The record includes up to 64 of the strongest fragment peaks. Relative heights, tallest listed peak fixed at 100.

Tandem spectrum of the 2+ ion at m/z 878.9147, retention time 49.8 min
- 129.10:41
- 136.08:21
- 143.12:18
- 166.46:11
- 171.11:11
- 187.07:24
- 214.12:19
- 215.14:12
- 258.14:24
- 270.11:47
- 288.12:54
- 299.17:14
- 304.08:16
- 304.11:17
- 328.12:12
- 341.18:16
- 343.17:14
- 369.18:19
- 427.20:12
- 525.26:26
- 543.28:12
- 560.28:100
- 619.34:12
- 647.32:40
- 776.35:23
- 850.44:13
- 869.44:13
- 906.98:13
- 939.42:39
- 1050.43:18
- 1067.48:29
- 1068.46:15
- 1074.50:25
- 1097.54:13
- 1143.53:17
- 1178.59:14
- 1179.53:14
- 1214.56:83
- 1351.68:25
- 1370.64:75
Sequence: GETVGVFQYESPGMQK
Confidence: 0.99
Formula: C77H117N19O26S
Mass error: +0.6 ppm
Explained intensity: 66%
Precursor neutral mass: 1755.815 Da
Residues the ladder does not order: G1-E2, G5-V6, P12-K16
Identified fragments:
| m/z | ion |
|---|---|
| 560.28 | y5 |
| 1214.56 | y10 |
| 1370.64 | y12 |
| 288.12 | b3 |
| 270.11 | b3-H2O |
| 129.10 | y1-H2O |
| 647.32 | y6 |
| 939.42 | y8 |
| 1067.48 | y9 |
| 525.26 | b6-H2O |
| 187.07 | b2 |
| 258.14 | y2-NH3 |
| 776.35 | y7 |
| 136.08 | imm. Y |
| 369.18 | b4-H2O |
| 1179.53 | b11-H2O |
| 543.28 | b6 |

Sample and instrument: Sample organism: Maribacter sp. MAR_2009_72. Sample conditions: strain: MAR_2009_72 (DSM 29384); material: cells; medium: HaHa_100V with 0.3 g/L casamino acids; treatment: galactose; dose: 2 g/L; time: harvest at OD600 0.25. Enzyme: trypsin. The measurements used Q Exactive HF as the mass spectrometer and HCD for fragmentation.